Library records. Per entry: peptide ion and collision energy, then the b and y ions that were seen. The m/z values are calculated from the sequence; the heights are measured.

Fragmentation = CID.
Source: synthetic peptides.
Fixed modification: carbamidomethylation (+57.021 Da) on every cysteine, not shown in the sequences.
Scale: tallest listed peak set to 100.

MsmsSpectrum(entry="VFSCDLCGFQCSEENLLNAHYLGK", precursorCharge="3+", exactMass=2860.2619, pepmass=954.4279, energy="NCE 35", moz=np.array([317.218, 334.176, 401.714, 458.256, 480.282, 494.207, 514.798, 571.819, 609.234, 617.341, 636.341, 688.378, 700.862, 722.318, 744.378, 802.421, 824.393, 882.348, 888.423, 915.505, 939.370, 961.957, 990.468, 1028.589, 1086.438, 1142.632, 1184.538, 1214.497, 1264.554, 1271.674, 1273.033, 1329.575, 1358.085, 1374.528, 1381.604, 1400.717, 1461.560, 1487.749, 1590.602, 1647.780, 1775.838, 1833.688, 1922.906, 1946.772]), abundance=np.array([1, 3, 2, 4, 6, 1, 2, 3, 5, 8, 6, 6, 1, 6, 7, 16, 22, 11, 20, 20, 5, 2, 100, 3, 7, 5, 59, 5, 47, 4, 4, 8, 3, 2, 6, 1, 1, 1, 1, 1, 1, 1, 1, 1]), label=["y3", "b3", "y7^2+", "y8^2+", "y4", "b4", "y9^2+", "y10^2+", "b5", "y5", "y11^2+", "y6", "y12^2+", "b6", "y13^2+", "y7", "y14^2+", "b7", "y15^2+", "y8", "b8", "y16^2+", "y17^2+", "y9", "b9", "y10", "y20^2+", "b10", "y21^2+", "y11", "b21^2+", "b22^2+", "b23^2+", "b11", "y23^2+", "y12", "b12", "y13", "b13", "y14", "y15", "b15", "y16", "b16"])

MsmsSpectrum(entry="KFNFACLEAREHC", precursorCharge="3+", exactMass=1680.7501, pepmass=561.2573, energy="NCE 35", moz=np.array([158.557, 179.048, 223.079, 269.145, 276.171, 301.129, 304.663, 316.107, 336.648, 384.679, 390.214, 401.169, 441.221, 445.150, 457.711, 505.742, 537.282, 537.726, 541.260, 601.251, 608.319, 619.311, 646.779, 672.288, 683.832, 703.801, 752.362, 768.350, 777.335, 801.331, 881.434, 914.415, 1010.476, 1074.446, 1081.514, 1145.483, 1237.615, 1292.551, 1366.657, 1406.594]), abundance=np.array([1, 15, 1, 1, 2, 1, 1, 5, 16, 1, 1, 2, 1, 1, 3, 1, 6, 6, 1, 9, 4, 4, 10, 16, 14, 34, 54, 15, 100, 13, 3, 6, 6, 4, 1, 2, 1, 1, 1, 1]), label=["y2^2+", "y1", "y3^2+", "b4^2+", "b2", "y4^2+", "b5^2+", "y2", "y5^2+", "b6^2+", "b3", "y6^2+", "b7^2+", "y3", "y7^2+", "b8^2+", "b4", "y8^2+", "b9^2+", "y4", "b5", "b10^2+", "y10^2+", "y5", "b11^2+", "y11^2+", "b12^2+", "b6", "y12^2+", "y6", "b7", "y7", "b8", "y8", "b9", "y9", "b10", "y10", "b11", "y11"])

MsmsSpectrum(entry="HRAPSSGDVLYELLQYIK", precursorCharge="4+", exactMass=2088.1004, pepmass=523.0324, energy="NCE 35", moz=np.array([147.113, 183.768, 212.134, 260.197, 270.128, 275.148, 276.163, 294.167, 303.151, 332.705, 340.846, 347.175, 365.204, 389.247, 395.200, 404.688, 423.260, 438.214, 453.768, 454.223, 462.257, 475.909, 510.765, 513.604, 535.300, 549.289, 551.319, 556.290, 592.296, 610.644, 636.321, 641.376, 648.339, 651.354, 656.818, 664.403, 713.360, 727.401, 769.902, 777.487, 814.432, 833.931, 862.959, 898.477, 906.529, 907.438, 1020.522, 1069.593]), abundance=np.array([1, 1, 1, 6, 2, 1, 1, 2, 1, 3, 6, 2, 1, 17, 18, 3, 21, 40, 25, 25, 3, 77, 45, 100, 21, 2, 29, 3, 35, 76, 5, 6, 91, 1, 89, 46, 44, 4, 4, 17, 1, 19, 1, 1, 10, 4, 1, 3]), label=["y1", "b5^3+", "y3^2+", "y2", "b8^3+", "b5^2+", "y4^2+", "b2", "b9^3+", "y5^2+", "b10^3+", "b7^2+", "b3", "y6^2+", "b11^3+", "b8^2+", "y3", "b12^3+", "y7^2+", "b9^2+", "b4", "b13^3+", "b10^2+", "b14^3+", "y8^2+", "b5", "y4", "b15^3+", "b11^2+", "b16^3+", "b6", "y10^2+", "b17^3+", "y17^3+", "b12^2+", "y5", "b13^2+", "y12^2+", "b14^2+", "y6", "y14^2+", "b15^2+", "y15^2+", "y16^2+", "y7", "b9", "b10", "y8"])

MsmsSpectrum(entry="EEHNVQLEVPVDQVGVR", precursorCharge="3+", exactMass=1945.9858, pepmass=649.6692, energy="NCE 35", moz=np.array([215.642, 255.601, 259.092, 274.187, 279.672, 305.135, 331.209, 337.185, 369.164, 386.719, 396.151, 425.706, 430.277, 435.246, 484.780, 490.228, 510.194, 539.762, 549.301, 558.336, 588.288, 605.843, 609.263, 637.822, 669.872, 673.363, 719.407, 737.321, 759.365, 772.431, 776.428, 850.405, 869.484, 909.479, 968.552, 979.448, 1078.516, 1097.595, 1210.679, 1274.638, 1338.738, 1389.664]), abundance=np.array([1, 1, 1, 1, 1, 1, 4, 1, 1, 1, 1, 2, 2, 92, 13, 21, 1, 100, 1, 2, 5, 1, 2, 5, 1, 9, 1, 2, 4, 5, 1, 2, 94, 1, 4, 12, 35, 1, 1, 1, 1, 1]), label=["y4^2+", "b4^2+", "b2", "y2", "y5^2+", "b5^2+", "y3", "y6^2+", "b6^2+", "y7^2+", "b3", "b7^2+", "y4", "y8^2+", "y9^2+", "b8^2+", "b4", "b9^2+", "y10^2+", "y5", "b10^2+", "y11^2+", "b5", "b11^2+", "y12^2+", "y6", "y13^2+", "b6", "b13^2+", "y7", "y14^2+", "b7", "y8", "y16^2+", "y9", "b8", "b9", "y10", "y11", "b11", "y12", "b12"])